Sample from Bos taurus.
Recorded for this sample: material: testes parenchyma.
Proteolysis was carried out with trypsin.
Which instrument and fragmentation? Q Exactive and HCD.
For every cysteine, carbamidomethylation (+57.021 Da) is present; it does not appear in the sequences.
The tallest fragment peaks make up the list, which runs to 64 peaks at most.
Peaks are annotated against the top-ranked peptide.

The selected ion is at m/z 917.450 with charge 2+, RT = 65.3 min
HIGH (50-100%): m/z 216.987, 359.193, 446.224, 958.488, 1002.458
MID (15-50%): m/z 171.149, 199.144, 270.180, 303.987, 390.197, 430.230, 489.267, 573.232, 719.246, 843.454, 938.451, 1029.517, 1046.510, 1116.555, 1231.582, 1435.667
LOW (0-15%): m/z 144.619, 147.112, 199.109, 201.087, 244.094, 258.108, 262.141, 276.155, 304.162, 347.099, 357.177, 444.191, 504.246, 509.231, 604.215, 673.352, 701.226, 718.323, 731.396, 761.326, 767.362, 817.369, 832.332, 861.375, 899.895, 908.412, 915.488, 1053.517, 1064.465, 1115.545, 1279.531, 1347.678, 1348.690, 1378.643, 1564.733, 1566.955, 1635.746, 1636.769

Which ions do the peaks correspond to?
y1+ (147.112) | a2+ (171.149) | b2+ (199.144) | int(AE) (201.087) | int(AN[+0.9840]G) (244.094) | int(AEG) (258.108) | y2+ (262.141) | b3+ (270.180) | int(VAEG) (357.177) | y3+ (359.193) | y4+ (446.224) | y6+ (673.352) | y8+ (843.454) | y9+ (958.488) | y10+ (1029.517) | y11+ (1116.555) | y12+ (1231.582) | y13+ (1378.643) | y14+ (1435.667) | y15+ (1564.733) | y16+ (1635.746)

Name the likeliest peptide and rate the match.
VVAEGFDSAN[+0.9840]GINISPDK
Estimated probability: 0.99

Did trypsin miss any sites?
No missed sites.

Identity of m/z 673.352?
m/z 673.352 is labelled y6+, which refers to the last 6 residues (NISPDK), charge 1+.